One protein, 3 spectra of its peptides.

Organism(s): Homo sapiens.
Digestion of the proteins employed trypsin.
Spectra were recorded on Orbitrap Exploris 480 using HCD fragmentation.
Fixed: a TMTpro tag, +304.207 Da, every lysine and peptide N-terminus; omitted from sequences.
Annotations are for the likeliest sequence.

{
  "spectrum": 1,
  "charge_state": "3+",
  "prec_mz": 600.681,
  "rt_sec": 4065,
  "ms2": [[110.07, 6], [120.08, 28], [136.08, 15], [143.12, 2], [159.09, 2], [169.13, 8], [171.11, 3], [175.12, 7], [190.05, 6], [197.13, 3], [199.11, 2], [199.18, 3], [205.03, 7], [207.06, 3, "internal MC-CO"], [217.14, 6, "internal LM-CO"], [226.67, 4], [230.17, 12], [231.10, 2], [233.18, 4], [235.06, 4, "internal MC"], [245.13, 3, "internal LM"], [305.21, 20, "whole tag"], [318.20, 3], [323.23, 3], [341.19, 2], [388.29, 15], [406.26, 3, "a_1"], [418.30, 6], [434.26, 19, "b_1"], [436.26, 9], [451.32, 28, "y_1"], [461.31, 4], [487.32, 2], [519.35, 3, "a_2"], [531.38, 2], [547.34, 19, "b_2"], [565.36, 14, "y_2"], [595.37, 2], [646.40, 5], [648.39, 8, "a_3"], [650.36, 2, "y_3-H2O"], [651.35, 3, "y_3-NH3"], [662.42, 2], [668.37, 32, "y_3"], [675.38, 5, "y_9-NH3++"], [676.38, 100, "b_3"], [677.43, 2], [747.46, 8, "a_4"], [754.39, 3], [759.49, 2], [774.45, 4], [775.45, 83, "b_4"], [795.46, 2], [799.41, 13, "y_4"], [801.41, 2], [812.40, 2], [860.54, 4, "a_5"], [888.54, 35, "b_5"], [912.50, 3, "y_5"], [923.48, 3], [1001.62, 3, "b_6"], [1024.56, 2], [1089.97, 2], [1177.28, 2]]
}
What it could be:
#1 ELEVLLMCNK: very strong, 99%

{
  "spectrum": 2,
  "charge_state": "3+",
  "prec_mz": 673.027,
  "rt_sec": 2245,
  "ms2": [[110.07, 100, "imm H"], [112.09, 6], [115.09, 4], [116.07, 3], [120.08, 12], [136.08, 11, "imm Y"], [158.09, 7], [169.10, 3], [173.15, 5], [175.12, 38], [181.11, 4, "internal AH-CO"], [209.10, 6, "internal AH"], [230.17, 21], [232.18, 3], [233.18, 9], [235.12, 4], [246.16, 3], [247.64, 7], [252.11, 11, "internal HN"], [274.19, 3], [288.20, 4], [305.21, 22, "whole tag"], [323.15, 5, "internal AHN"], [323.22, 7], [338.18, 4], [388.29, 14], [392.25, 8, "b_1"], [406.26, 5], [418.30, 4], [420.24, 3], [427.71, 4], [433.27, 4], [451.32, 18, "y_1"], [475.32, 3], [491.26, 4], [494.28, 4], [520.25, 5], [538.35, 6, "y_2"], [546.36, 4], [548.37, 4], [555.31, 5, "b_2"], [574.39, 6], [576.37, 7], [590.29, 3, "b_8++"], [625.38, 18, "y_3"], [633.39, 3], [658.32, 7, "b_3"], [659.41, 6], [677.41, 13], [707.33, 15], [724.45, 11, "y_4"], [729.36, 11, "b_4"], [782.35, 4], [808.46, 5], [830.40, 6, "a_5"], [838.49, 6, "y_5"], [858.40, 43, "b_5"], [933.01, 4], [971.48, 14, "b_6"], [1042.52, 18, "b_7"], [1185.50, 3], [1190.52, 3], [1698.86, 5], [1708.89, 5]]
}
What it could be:
#1 SYCAEIAHNVSSK: very strong, 99%

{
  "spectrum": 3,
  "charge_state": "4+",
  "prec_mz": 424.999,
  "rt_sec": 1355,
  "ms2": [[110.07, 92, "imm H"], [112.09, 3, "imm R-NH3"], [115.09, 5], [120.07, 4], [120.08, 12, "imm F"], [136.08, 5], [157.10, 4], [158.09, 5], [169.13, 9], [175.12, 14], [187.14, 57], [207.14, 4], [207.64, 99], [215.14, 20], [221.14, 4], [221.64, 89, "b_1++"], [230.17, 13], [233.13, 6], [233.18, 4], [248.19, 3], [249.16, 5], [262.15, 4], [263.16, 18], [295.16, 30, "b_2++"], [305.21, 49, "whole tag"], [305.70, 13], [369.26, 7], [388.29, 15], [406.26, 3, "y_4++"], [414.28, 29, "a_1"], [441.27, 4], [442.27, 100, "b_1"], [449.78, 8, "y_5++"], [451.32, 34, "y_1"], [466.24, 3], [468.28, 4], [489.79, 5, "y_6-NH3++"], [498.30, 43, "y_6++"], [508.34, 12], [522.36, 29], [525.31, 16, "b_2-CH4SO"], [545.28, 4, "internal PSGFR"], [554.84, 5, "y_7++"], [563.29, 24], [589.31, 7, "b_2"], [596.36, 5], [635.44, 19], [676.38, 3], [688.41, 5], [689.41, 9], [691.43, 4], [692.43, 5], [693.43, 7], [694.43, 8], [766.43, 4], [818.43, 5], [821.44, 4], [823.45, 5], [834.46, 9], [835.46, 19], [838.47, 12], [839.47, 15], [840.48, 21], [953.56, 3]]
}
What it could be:
#1 HM[+15.9949]LPSGFRK: very strong, 99%

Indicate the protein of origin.
Large ribosomal subunit protein eL32 (RPL32, P62910).

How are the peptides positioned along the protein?
HMLPSGFRK (68-76), ELEVLLMCNK (84-93), SYCAEIAHNVSSK (94-106).

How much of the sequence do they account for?
Covered: 32 of 135 residues = 24%.